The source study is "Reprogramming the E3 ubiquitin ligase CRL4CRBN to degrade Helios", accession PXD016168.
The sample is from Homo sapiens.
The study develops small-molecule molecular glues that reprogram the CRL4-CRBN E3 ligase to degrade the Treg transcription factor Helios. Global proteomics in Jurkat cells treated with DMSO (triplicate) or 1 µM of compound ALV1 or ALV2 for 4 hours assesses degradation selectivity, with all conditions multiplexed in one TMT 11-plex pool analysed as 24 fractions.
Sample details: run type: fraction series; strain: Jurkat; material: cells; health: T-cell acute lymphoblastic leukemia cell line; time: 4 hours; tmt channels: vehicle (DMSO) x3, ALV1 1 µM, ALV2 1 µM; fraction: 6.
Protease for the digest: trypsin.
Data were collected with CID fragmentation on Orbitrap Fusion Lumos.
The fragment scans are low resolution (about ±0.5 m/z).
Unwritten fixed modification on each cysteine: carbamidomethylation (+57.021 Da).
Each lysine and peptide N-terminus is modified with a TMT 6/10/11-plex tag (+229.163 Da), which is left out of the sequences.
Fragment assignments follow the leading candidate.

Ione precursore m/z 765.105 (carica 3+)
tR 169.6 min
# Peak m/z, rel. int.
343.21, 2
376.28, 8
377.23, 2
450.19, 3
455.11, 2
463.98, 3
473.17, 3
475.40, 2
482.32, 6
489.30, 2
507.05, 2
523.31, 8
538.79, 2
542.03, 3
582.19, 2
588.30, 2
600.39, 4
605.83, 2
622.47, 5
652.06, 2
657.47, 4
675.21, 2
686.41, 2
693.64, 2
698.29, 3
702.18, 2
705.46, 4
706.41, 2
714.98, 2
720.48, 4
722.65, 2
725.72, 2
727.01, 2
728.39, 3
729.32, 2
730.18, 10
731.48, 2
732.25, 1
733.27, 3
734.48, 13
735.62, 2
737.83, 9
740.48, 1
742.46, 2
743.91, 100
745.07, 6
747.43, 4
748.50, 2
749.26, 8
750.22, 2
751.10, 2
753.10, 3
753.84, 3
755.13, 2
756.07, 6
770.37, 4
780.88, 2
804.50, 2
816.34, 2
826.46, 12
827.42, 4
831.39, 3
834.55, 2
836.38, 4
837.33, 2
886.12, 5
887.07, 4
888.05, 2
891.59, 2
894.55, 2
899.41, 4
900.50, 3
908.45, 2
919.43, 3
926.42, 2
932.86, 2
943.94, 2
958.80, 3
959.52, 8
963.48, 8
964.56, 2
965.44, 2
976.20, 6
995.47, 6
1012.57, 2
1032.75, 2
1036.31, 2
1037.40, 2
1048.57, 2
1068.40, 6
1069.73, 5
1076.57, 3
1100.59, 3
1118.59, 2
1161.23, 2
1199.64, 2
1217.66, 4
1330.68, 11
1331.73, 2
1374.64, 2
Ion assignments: 376.28 -> y_1 | 377.23 -> y_1 M+1 | 523.31 -> y_2 | 600.39 -> b_4 | 622.47 -> y_3 | 657.47 -> b_5 | 734.48 -> b_13 2+ | 826.46 -> y_5 | 886.12 -> b_16 2+ | 919.43 -> y_16 2+ | 959.52 -> b_17 2+ | 963.48 -> y_6 | 964.56 -> y_6 M+1 | 976.20 -> y_17 2+ | 1076.57 -> y_7 | 1100.59 -> b_10-H2O | 1118.59 -> b_10 | 1217.66 -> b_11 | 1330.68 -> b_12
Suggested sequence: ILGSGISSSSVLHGM[Oxidation]VFK
Match confidence: very high
Mods: oxidation on M15
Formula: C97[13C]8H175N23[15N]2O29S
Bond coverage: 11 of 17
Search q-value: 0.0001
Protein: T-complex protein 1 subunit theta (CCT8, P50990)
Residues: 207-224
Neutral mass: 2292.293 Da
Residues the ladder does not order: G3-S4, I6-S10, G14-M15